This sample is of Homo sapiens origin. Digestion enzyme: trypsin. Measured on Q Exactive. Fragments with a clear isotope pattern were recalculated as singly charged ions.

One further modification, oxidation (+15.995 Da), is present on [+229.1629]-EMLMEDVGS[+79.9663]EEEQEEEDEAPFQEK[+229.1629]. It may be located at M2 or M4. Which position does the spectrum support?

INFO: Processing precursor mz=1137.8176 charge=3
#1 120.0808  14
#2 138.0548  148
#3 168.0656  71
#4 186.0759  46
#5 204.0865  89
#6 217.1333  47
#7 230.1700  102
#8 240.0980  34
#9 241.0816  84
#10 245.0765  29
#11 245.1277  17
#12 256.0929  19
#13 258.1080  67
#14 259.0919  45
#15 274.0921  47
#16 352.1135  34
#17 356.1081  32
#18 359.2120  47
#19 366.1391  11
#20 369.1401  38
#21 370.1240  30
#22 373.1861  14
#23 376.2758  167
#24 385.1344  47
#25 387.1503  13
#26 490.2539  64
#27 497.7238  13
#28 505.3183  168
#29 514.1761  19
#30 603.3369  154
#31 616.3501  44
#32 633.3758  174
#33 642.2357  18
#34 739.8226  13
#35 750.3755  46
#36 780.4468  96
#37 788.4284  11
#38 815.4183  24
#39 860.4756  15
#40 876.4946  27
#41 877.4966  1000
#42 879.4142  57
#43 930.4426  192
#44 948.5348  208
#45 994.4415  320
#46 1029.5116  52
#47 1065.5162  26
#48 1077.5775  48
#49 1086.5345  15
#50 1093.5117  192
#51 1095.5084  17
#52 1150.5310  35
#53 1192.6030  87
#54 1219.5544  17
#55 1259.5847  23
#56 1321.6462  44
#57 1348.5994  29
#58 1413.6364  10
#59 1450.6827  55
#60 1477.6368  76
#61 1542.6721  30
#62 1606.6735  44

Agreement with b2 at 490.2539 and b3 at 603.3369 is found for M4 but not for M2. The position is M4, as in [+229.1629]-EMLM[+15.9949]EDVGS[+79.9663]EEEQEEEDEAPFQEK[+229.1629].

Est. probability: 0.99
Peaks accounted for:
| m/z | ion |
|---|---|
| 877.4966 | y5 |
| 994.4415 | b6 |
| 948.5348 | y6 |
| 1093.5117 | b7 |
| 930.4426 | b6-CH4SO |
| 633.3758 | y3 |
| 505.3183 | y2 |
| 376.2758 | y1 |
| 603.3369 | b3 |
| 230.1700 | intact tag |
| 780.4468 | y4 |
| 1192.6030 | y8 |
| 241.0816 | EE-H2O internal |
| 1477.6368 | b11-H3PO4 |
| 258.1080 | EQ internal |
| 490.2539 | b2 |
| 879.4142 | b5 |
| 1450.6827 | y10 |
| 1029.5116 | b7-CH4SO |
| 1077.5775 | y7 |
| 217.1333 | PF-CO internal |
| 359.2120 | b1 |
| 750.3755 | b4 |
| 259.0919 | EE internal |
| 616.3501 | y3-NH3 |
| 1321.6462 | y9 |
| 1606.6735 | b12-H3PO4 |
| 369.1401 | EEQ-H2O internal |
| 1150.5310 | b8 |
| 240.0980 | EQ-H2O internal |
| 245.0765 | ED internal |
| 1348.5994 | b10-H3PO4 |
| 1065.5162 | a7 |
| 815.4183 | b5-CH4SO |
| 1219.5544 | b9-H3PO4 |
| 245.1277 | PF internal |
| 860.4756 | y5-NH3 |
| 1086.5345 | b8-CH4SO |
| 120.0808 | Imm-F |
| 373.1861 | PFQ internal |
| 387.1503 | EEQ internal |